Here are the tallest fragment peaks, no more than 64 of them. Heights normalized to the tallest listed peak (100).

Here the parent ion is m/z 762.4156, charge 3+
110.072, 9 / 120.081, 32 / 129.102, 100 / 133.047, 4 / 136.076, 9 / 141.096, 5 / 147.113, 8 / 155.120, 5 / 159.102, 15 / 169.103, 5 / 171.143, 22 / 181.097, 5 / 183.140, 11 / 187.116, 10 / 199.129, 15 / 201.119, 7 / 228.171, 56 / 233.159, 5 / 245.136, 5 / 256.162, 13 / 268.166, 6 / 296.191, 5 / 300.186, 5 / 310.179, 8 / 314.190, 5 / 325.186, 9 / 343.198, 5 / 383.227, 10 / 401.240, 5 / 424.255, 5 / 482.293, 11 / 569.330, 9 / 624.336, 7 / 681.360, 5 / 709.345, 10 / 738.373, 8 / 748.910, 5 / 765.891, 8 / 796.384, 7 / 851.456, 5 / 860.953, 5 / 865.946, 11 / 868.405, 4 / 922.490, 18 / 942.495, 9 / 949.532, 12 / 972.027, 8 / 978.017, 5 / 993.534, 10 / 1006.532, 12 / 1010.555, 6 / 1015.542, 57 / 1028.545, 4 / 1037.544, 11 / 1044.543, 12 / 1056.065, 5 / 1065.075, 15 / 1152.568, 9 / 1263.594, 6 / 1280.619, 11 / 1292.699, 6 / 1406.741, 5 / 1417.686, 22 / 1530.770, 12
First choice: (cam)-VVSVLTVLHQDWLNGKEYK
Reliability: 65%
Neutral mass: 2284.225 Da
Assignments:
m/z 110.072: immonium H
m/z 129.102: a1
m/z 136.076: immonium Y
m/z 147.113: y1
m/z 228.171: a2
m/z 256.162: b2
m/z 310.179: y2
m/z 325.186: b3-H2O
m/z 343.198: b3
m/z 401.240: int SVLT
m/z 424.255: b4-H2O
m/z 624.336: y5
m/z 709.345: y11++
m/z 738.373: y6
m/z 765.891: y12++
m/z 851.456: y7
m/z 865.946: y14++
m/z 922.490: y15++
m/z 972.027: y16++
m/z 1006.532: y17-H2O++
m/z 1015.542: y17++
m/z 1037.544: y8
m/z 1056.065: y18-H2O++
m/z 1065.075: y18++
m/z 1152.568: y9
m/z 1263.594: y10-NH3
m/z 1280.619: y10
m/z 1417.686: y11
m/z 1530.770: y12

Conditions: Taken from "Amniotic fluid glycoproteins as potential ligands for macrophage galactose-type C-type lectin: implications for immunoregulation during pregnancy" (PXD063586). Taxonomy: Homo sapiens. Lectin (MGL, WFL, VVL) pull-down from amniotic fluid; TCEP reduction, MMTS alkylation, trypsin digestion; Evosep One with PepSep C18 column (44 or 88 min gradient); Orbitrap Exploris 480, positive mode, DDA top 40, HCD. Sample details: material: amniotic fluid. Protein cleavage by trypsin. Instrument | Orbitrap Exploris 480.